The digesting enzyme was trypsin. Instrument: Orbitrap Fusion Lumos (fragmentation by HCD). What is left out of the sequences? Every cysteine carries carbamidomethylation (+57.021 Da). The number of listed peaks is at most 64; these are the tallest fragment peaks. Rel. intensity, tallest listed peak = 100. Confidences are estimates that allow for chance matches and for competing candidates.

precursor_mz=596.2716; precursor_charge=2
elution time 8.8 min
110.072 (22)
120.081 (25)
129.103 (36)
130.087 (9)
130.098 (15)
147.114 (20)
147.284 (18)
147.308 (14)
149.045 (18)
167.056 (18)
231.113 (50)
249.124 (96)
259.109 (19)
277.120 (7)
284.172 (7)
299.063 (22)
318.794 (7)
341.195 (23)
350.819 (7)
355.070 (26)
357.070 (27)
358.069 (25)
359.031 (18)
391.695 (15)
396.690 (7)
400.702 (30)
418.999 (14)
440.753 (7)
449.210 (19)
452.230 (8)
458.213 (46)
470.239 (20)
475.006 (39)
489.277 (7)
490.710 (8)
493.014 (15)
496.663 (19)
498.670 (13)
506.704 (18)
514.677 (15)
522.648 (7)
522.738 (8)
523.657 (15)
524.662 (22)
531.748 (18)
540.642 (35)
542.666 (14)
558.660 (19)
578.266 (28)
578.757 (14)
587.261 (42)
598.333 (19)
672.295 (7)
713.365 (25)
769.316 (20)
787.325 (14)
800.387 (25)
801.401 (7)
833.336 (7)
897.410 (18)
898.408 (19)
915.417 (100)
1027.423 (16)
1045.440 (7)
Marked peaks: y1 at 147.114, y2 at 284.172, y3 at 341.195, y4 at 470.239, y5 at 598.333, y6 at 713.365, y7 at 800.387, y7^2 at 400.702, y8 at 915.417, y8^2 at 458.213, y9^2 at 531.748, b2 at 277.120, b9 at 1045.440, y1-H2O at 129.103, y1-NH3 at 130.087, y4-H2O at 452.230, y7-H2O^2 at 391.695, y8-H2O at 897.410, y8-NH3 at 898.408, y8-H2O^2 at 449.210, y9-H2O^2 at 522.738, b2-H2O at 259.109, b7-H2O at 833.336, b9-H2O at 1027.423, a2 at 249.124, precursor-H2O^2 at 587.261, imm H at 110.072, imm F at 120.081
Interpretation: EFN[Deamidated]SDKEGHK
Match confidence: very strong
Other possibilities: n/a
Formula: C50H74N14O20; Mass error: +6.9 ppm; Bond coverage: 9 of 9; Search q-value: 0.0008; Precursor neutral mass: 1190.529 Da